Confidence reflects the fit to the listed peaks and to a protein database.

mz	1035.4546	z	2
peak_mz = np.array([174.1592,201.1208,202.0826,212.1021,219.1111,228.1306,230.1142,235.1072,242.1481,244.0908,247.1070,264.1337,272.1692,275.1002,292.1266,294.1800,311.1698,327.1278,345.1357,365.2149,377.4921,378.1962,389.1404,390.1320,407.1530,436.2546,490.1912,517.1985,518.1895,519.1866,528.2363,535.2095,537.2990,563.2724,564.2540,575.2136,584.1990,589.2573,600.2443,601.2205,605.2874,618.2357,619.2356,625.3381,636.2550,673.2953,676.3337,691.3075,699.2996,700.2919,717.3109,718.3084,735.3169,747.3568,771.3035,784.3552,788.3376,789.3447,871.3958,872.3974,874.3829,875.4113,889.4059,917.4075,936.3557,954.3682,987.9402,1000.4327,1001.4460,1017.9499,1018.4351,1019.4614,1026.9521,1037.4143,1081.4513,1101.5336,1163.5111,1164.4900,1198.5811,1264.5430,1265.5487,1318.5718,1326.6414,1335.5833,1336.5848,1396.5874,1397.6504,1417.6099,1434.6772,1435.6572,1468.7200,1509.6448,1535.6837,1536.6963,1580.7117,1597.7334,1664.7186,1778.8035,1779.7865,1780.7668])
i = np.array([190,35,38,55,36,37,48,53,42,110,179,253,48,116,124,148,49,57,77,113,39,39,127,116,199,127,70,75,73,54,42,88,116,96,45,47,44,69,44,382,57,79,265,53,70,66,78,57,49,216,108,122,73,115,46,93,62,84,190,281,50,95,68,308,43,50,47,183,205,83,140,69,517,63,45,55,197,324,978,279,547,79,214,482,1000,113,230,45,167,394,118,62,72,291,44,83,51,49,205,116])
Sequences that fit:
1. QYDQTVATYESC[Carbamidomethyl]STAAFK	0.99
Modifications: carbamidomethylation on C12
Molecular formula: C89H132N22O33S
Intensity explained: 36%
Cleavages seen: 14 of 17
From protein: Carnitine O-palmitoyltransferase 2, mitochondrial (Cpt2, G3GTN3)
Species: Cricetulus griseus
Order not fixed by the main ion series: Q1-Y2, C12-S13, F17-K18
Peak annotations:
- y2+, 294.18
- y3+, 365.21
- y4+, 436.25
- y5+, 537.30
- y7+, 784.36
- y8+, 871.40
- y9+, 1000.43
- y10+, 1163.51
- y11+, 1264.54
- y12+, 1335.58
- y13+, 1434.68
- y14+, 1535.68
- y16+, 1778.80
- b2+, 292.13
- b3+, 407.15
- b4+, 535.21
- b5+, 636.26
- b6+, 735.32
- y12-NH3+, 1318.57
- y13-NH3+, 1417.61
- b2-NH3+, 275.10
- b3-H2O+, 389.14
- b3-NH3+, 390.13
- b4-H2O+, 517.20
- b4-NH3+, 518.19
- b5-H2O+, 618.24
- b5-NH3+, 619.24
- b6-H2O+, 717.31
- b6-NH3+, 718.31
- b7-H2O+, 788.34
- b7-NH3+, 789.34
- b8-H2O+, 889.41
- a2+, 264.13
- precursor-NH3++, 1026.95
- internal DQT-H2O, 327.13
- internal DQT, 345.14

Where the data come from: Sample organism: Cricetulus griseus. Protease: trypsin. MS/MS on Orbitrap Eclipse, fragmentation by HCD.